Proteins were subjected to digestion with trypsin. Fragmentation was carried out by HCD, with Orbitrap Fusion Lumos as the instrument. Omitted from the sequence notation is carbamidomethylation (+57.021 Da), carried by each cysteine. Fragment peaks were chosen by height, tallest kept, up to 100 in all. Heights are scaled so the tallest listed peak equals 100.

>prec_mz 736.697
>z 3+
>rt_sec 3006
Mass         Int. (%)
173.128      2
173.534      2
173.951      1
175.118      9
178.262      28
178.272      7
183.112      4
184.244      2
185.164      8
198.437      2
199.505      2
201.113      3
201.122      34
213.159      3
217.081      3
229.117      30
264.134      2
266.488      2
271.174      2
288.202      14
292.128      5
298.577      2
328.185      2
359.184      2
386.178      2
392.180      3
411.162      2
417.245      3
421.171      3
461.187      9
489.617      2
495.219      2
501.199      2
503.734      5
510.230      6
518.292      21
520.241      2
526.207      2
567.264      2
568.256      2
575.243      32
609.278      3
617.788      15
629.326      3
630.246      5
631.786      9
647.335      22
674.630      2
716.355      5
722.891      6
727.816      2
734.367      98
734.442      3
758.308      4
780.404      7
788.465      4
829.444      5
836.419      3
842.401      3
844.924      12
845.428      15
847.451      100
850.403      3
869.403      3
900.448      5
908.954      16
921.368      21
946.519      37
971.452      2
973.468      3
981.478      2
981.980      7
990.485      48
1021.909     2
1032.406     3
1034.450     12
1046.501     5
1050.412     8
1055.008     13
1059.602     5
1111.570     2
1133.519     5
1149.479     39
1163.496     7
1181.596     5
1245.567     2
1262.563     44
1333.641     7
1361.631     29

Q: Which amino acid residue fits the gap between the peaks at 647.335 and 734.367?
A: Gap: 87.032 | Match: serine (S) | Residue mass: 87.032

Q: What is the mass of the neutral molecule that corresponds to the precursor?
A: 2207.069 Da, where the mass equals 3 times (m/z − 1.00728).

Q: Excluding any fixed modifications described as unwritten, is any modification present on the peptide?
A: Negative.

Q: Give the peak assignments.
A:
175.12  y1
185.16  internal-LV-CO
201.12  a2
213.16  internal-LV
217.08  internal-SE
229.12  b2
264.13  internal-YQ-CO
271.17  y2-NH3
288.20  y2
292.13  internal-YQ
328.19  internal-DLV
386.18  internal-DRN
392.18  b3
417.25  y3
421.17  internal-EYQ
518.29  y4
520.24  b4
575.24  b9^2
629.33  y5-H2O
631.79  b10^2
647.34  y5
716.36  y6-H2O
722.89  y12^2
734.37  y6
780.40  y13^2
829.44  y7-H2O
836.42  y14-NH3^2
844.92  y14^2
845.43  y14^2 M+1
847.45  y7
900.45  y15-NH3^2
908.95  y15^2
946.52  y8
981.48  y16-H2O^2
981.98  y16-NH3^2
990.49  y16^2
1034.45  b8
1046.50  y17-NH3^2
1055.01  y17^2
1059.60  y9
1149.48  b9
1262.56  b10
1333.64  a11
1361.63  b11

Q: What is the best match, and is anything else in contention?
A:
* VEYQEDRNDLVISETELR, 99%